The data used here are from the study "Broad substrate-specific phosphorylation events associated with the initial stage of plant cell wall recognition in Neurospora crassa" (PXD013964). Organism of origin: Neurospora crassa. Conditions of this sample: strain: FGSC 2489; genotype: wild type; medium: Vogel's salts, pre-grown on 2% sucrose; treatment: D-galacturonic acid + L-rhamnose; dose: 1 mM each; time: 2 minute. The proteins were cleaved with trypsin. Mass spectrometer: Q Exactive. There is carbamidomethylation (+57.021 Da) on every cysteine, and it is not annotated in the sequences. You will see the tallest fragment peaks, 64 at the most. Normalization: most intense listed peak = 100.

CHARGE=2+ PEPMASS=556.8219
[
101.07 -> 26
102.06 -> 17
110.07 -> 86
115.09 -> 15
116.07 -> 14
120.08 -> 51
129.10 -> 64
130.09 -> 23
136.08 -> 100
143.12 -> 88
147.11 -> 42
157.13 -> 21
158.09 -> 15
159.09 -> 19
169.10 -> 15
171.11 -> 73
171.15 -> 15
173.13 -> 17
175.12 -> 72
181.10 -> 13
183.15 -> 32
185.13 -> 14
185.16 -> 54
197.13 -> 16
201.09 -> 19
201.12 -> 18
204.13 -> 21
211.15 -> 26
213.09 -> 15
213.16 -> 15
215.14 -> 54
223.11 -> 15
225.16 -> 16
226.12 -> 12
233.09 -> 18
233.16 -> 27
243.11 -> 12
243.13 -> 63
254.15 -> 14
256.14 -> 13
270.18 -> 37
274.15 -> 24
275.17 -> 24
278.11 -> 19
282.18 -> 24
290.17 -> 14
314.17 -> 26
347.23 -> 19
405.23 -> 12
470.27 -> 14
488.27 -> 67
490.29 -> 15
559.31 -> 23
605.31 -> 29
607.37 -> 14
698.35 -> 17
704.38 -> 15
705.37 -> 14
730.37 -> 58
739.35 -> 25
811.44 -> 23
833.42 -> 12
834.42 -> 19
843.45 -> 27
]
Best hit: GIVIGNAPTE[Methyl]K
Posterior probability: 90%
PTMs: methylation on E10 | Chemical formula: C49H85N13O16 | Monoisotopic mass: 1111.6237 Da | Precursor mass error: +5.0 ppm | Cleavages seen: 7 of 10 | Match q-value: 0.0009 | Protein: C-1-tetrahydrofolate synthase, cytoplasmic (NCU03877, V5IKQ3) | Position in protein: 729-739 | Species: Neurospora crassa | Precursor neutral mass: 1111.629 Da | Order not shown by the fragments: G1-I2, G5-N6, P8-T9
Interpreted peaks:
- y1, 147.11
- y2, 290.17
- y4, 488.27
- y5, 559.31
- y7, 730.37
- y8, 843.45
- b2, 171.11
- b3, 270.18
- y1-H2O, 129.10
- y1-NH3, 130.09
- y4-H2O, 470.27
- a2, 143.12
- GNA internal, 243.11